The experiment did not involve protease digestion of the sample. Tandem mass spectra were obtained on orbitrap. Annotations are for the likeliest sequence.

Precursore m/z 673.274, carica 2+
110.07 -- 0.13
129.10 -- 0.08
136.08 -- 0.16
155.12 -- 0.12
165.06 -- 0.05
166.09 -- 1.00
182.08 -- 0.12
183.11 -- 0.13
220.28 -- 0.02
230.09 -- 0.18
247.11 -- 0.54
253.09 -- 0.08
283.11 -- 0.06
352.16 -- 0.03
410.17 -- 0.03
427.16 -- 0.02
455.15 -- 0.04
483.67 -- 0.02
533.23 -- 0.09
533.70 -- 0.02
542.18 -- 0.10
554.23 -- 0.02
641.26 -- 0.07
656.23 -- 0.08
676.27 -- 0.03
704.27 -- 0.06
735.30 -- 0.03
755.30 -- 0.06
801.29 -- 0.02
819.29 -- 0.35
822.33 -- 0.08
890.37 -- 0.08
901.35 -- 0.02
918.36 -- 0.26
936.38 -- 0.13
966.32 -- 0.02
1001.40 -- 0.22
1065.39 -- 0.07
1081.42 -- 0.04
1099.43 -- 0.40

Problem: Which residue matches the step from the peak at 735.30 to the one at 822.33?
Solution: The match is serine (S): gap 87.03, residue mass 87.03.

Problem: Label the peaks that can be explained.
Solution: y1 at 182.08; y4 at 533.23; y6 at 735.30; y7 at 822.33; y8 at 936.38; y9 at 1099.43; b2 at 247.11; b3 at 410.17; b9 at 1065.39; y8-H2O at 918.36; y9-H2O at 1081.42; b2-CH4SO at 183.11; b9-CH4SO at 1001.40; int. DH at 253.09; int. HDV at 352.16; int. SSDH at 427.16; int. SDHD at 455.15; immonium H at 110.07; immonium Y at 136.08

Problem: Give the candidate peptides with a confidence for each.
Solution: VM[+15.9949]YNSSDHDVY - 0.99

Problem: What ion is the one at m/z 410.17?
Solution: Ion b3 is the peak at m/z 410.17: the first 3 residues (VMY), charge 1+.

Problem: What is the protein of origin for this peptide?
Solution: Bromodomain-containing protein 8 (BRD8, Q9H0E9), residues 784 to 794.

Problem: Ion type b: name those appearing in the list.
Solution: b2, b3 and b9.

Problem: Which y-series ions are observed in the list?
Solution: y1, y4, y6, y7, y8 and y9.